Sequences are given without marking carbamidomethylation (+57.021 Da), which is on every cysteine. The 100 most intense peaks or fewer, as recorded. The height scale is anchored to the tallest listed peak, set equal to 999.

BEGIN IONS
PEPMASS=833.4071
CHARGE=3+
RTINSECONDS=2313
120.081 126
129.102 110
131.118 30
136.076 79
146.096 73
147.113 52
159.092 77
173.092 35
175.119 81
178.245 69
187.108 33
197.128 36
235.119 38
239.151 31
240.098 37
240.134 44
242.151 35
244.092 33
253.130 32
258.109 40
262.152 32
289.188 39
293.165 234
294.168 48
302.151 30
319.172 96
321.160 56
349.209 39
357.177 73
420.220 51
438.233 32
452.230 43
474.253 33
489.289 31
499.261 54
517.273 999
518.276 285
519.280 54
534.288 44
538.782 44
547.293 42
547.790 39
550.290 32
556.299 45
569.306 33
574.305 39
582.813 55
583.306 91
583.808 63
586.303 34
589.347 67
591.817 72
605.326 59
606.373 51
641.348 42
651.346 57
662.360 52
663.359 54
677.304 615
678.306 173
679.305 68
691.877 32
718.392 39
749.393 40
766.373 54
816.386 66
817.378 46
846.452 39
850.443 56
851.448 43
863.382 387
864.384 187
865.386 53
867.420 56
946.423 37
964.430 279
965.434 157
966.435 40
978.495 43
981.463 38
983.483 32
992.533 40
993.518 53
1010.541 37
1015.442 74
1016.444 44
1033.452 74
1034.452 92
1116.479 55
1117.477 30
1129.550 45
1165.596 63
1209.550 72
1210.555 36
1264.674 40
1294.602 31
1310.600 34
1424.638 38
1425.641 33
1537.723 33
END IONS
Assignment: [Delta:H(2)C(2)]-FFGKPHYLTATGGNNTDYAQAAK
Probability correct: 85%
Other contenders: another sequence or form (prob. 15%)
Share of listed intensity explained: 22%
Bonds covered: 10 of 22
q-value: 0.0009
Protein: Uncharacterized protein (CTI18_03575, A0A2G8IAC2)
Location: 372-394
Taxon: Prevotella intermedia
Stretches of unproven order: F1-F2, G3-Y7, L8-A10, G12-N14, Y18-Q20
Fragment assignments:
imm(F)	120.08
y_1-H2O	129.10
imm(Y)	136.08
a_1	146.10
y_1	147.11
y_3	289.19
a_2	293.17
a_2 isotope	294.17
b_2	321.16
b_7++	452.23
b_9-H2O++	550.29
b_5-NH3	586.30
y_6	651.35
y_7	766.37
y_8	867.42
y_9-NH3	964.43
y_9-NH3 isotope	965.43
y_9-NH3 2nd isotope	966.44
y_9	981.46
y_12	1209.55
y_12 isotope	1210.56
y_13	1310.60

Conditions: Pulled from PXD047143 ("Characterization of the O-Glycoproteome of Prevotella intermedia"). The sample comes from Prevotella intermedia ATCC 25611 = DSM 20706. Recorded for this sample: strain: ATCC 25611. The digesting enzyme was trypsin. Spectra from Orbitrap Fusion Lumos.